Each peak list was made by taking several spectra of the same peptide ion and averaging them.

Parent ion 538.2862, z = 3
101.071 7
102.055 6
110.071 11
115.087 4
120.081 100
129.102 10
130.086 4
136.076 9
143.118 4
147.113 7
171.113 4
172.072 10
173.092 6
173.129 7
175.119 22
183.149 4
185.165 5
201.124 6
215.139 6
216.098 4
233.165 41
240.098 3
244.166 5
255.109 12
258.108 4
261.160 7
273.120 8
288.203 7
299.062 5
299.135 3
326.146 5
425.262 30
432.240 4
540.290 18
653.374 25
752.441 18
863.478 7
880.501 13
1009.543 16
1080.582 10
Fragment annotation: 101.071 imm(Q), 102.055 imm(E), 110.071 imm(H), 120.081 imm(F), 143.118 int(LG-CO), 171.113 int(LG), 172.072 int(GN), 173.092 int(TA), 175.119 y1, 216.098 int(NT), 233.165 a2, 240.098 int(EQ-H2O), 255.109 int(GNT-H2O), 258.108 int(EQ), 261.160 b2, 273.120 int(GNT), 288.203 y2, 425.262 y3, 540.290 y4, 653.374 y5, 752.441 y6, 863.478 y7-NH3, 880.501 y7, 1009.543 y8, 1080.582 y9
Hits:
  FLGNTAEQVIDHLR (0.99)
Modified residues: none; Elemental formula: C71H113N21O22; Calculated mass: 1611.8369 Da; Matched intensity: 83%; Protein match: Universal stress protein E (uspE, P0AAC0); Taxon: Escherichia coli; Stretches of unproven order: F1-L2, G3-T5

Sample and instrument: Organism(s): Escherichia coli. Note that fragmentation was by HCD.